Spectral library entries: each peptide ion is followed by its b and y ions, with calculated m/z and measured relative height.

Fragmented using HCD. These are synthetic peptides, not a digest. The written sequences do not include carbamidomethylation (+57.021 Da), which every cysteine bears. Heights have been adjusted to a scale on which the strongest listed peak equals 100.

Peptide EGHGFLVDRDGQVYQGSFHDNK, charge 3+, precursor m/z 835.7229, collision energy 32
261.156 63 y2
324.130 58 b3
376.183 28 y3
381.152 35 b4
513.242 51 y4
528.220 35 b5
656.307 41 b12²⁺
705.842 23 b13²⁺
804.363 64 y7
825.885 32 y14²⁺
883.398 28 y15²⁺
932.932 53 y16²⁺
989.474 52 y17²⁺
1091.519 100 y19²⁺
1095.485 53 y9

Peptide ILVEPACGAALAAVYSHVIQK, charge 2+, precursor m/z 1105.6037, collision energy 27
147.113 3 y1
227.175 26 b2
275.171 9 y2
326.244 15 b3
388.255 9 y3
455.286 20 b4
487.324 5 y4
623.376 6 b6
624.383 7 y5
711.415 10 y6
783.407 8 b7
794.419 3 y15²⁺
874.478 14 y7
878.464 100 y17²⁺
911.466 6 b9
942.985 33 y18²⁺
973.547 9 y8
982.503 5 b10
992.520 15 y19²⁺
1032.551 4 b20²⁺
1044.584 19 y9
1049.062 4 y20²⁺
1095.587 7 b11
1115.621 22 y10
1166.624 6 b12
1228.705 14 y11
1237.661 3 b13
1299.742 11 y12
1336.729 3 b14
1427.801 17 y14
1587.831 8 y15
1755.921 30 y17
1822.952 4 b18
1884.964 3 y18

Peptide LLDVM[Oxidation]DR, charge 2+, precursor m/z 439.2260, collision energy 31
175.119 22 y1
227.175 16 b2
268.628 1 y4²⁺
290.146 3 y2
326.142 1 y5²⁺
342.202 7 b3
382.684 2 y6²⁺
437.181 9 y3
536.250 24 y4
651.277 100 y5
764.361 28 y6

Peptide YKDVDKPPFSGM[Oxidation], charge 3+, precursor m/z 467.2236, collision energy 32
166.053 100 y1
223.075 26 y2
292.166 22 b2
310.107 9 y3
407.193 25 b3
423.721 7 b7²⁺
457.175 2 y4
506.261 14 b4
545.782 3 b9²⁺
554.228 8 y5
617.809 3 b11²⁺
621.288 21 b5
651.281 19 y6
749.383 9 b6
779.376 2 y7
846.436 4 b7
894.403 5 y8

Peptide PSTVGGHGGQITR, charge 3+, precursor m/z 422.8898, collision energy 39
175.119 24 y1
185.092 11 b2
276.167 10 y2
286.140 3 b3
318.659 1 b7²⁺
384.709 43 y7²⁺
385.208 15 b4
389.251 7 y3
413.220 9 y8²⁺
441.731 28 y9²⁺
442.230 10 b5
491.265 10 y10²⁺
517.309 4 y4
541.789 4 y11²⁺
574.331 22 y5
585.305 3 y12²⁺
631.352 100 y6
768.411 12 y7
825.433 11 y8
882.454 51 y9
981.522 9 y10

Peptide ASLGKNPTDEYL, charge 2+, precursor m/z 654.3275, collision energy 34
132.102 50 y1
159.076 29 b2
272.160 2 b3
295.165 100 y2
329.182 6 b4
385.214 3 b8²⁺
442.727 7 b9²⁺
457.277 17 b5
507.249 6 b10²⁺
571.320 53 b6
737.335 26 y6
769.420 10 b8
851.378 4 y7
884.447 26 b9
979.473 5 y8
1013.490 85 b10
1036.495 23 y9
1149.579 4 y10
1176.553 9 b11

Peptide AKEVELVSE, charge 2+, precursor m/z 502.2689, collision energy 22
148.060 22 y1
200.139 3 b2
235.092 100 y2
329.182 1 b3
334.161 8 y3
335.692 1 b6²⁺
385.226 4 b7²⁺
428.250 8 b4
428.742 4 b8²⁺
447.245 5 y4
557.293 8 b5
576.288 5 y5
670.377 19 b6
675.356 1 y6
769.445 76 b7
804.399 1 y7
856.477 14 b8

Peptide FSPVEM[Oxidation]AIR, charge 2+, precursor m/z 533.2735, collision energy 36
175.119 19 y1
235.108 18 b2
288.203 5 y2
318.163 1 y5²⁺
332.160 1 b3
359.240 11 y3
367.697 2 y6²⁺
416.223 100 y7²⁺
431.229 1 b4
459.739 4 y8²⁺
506.276 20 y4
560.271 1 b5
635.318 98 y5
734.387 52 y6
831.439 42 y7
918.471 5 y8

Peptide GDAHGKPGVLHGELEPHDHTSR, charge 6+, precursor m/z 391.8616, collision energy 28
173.056 12 b2
175.119 13 y1
182.103 5 y3²⁺
250.632 10 y4²⁺
262.151 24 y2
283.804 58 y7³⁺
308.146 17 y5²⁺
357.189 23 b11³⁺
363.199 35 y3
376.197 8 b12³⁺
376.675 50 y6²⁺
381.152 10 b4
410.209 12 b9²⁺
419.211 17 b13³⁺
425.202 100 y7²⁺
456.905 5 b14³⁺
466.751 10 b10²⁺
472.220 22 y12³⁺
500.258 41 y4
509.915 4 y13³⁺
535.281 12 b11²⁺
546.265 13 y9²⁺
561.945 16 y15³⁺
566.268 10 b6
594.296 15 y16³⁺
610.786 5 y10²⁺
615.284 25 y5
628.313 21 b13²⁺
639.297 15 y11²⁺
684.855 6 b14²⁺
707.827 5 y12²⁺
752.343 6 y6
849.396 10 y7
932.495 9 b10

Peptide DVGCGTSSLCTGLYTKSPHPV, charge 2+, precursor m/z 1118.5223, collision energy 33
215.103 17 b2
215.139 100 y2
352.198 39 y3
449.251 47 y4
536.283 35 y5
590.224 23 b6
664.378 30 y6
765.425 34 y7
928.489 38 y8
1011.456 43 b19²⁺
1011.475 43 y19²⁺
1098.594 45 y10
1199.642 37 y11
1359.673 40 y12
1472.757 12 y13

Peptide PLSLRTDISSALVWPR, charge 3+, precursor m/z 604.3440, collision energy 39
175.119 45 y1
211.144 40 b2
272.172 62 y2
279.163 2 y4²⁺
298.176 7 b3
371.224 4 y6²⁺
392.222 43 b7²⁺
448.764 6 b8²⁺
458.251 77 y3
458.256 77 y8²⁺
492.280 6 b9²⁺
535.796 2 b10²⁺
557.319 95 y4
567.361 3 b5
670.404 59 y5
700.886 4 y12²⁺
741.441 38 y6
757.428 8 y13²⁺
783.436 60 b7
800.944 100 y14²⁺
828.473 34 y7
857.486 72 y15²⁺
896.520 11 b8
915.505 34 y8
983.552 8 b9
1028.589 20 y9
1070.584 8 b10
1141.621 17 b11
1143.616 16 y10
1244.663 10 y11
1254.705 4 b12

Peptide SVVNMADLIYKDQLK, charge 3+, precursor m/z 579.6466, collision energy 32
147.113 21 y1
187.108 100 b2
260.197 7 y2
286.176 8 b3
388.255 11 y3
397.724 3 y6²⁺
400.219 3 b4
454.266 4 y7²⁺
503.282 23 y4
510.808 14 y8²⁺
568.322 16 y9²⁺
603.840 35 y10²⁺
631.377 26 y5
669.360 43 y11²⁺
726.382 70 y12²⁺
739.371 2 b13²⁺
775.916 72 y13²⁺
794.441 67 y6
907.525 40 y7
1020.609 22 y8
1135.636 29 y9
1206.673 29 y10
1337.713 10 y11
1451.756 1 y12